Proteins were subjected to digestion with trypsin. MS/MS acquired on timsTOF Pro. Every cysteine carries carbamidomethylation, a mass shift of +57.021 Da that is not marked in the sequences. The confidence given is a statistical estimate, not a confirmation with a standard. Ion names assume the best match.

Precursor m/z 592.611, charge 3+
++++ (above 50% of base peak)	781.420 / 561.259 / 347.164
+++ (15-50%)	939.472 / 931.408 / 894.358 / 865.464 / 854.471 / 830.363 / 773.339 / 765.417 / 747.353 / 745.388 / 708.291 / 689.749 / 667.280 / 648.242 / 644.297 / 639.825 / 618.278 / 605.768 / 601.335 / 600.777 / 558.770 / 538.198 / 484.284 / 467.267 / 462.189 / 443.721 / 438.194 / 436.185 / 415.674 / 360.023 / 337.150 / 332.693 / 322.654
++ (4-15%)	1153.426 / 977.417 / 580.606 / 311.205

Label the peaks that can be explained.
347.164 (y3), 462.189 (y4), 484.284 (b4), 561.259 (y5), 644.297 (y6-CH4SO), 708.291 (y6), 773.339 (y7-CH4SO), 781.420 (b7), 894.358 (y8), 931.408 (y9-CH4SO), 939.472 (b9)

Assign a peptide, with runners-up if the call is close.
KQLNPAETGEM[Oxidation]VDGDR
Confidence in the match: confident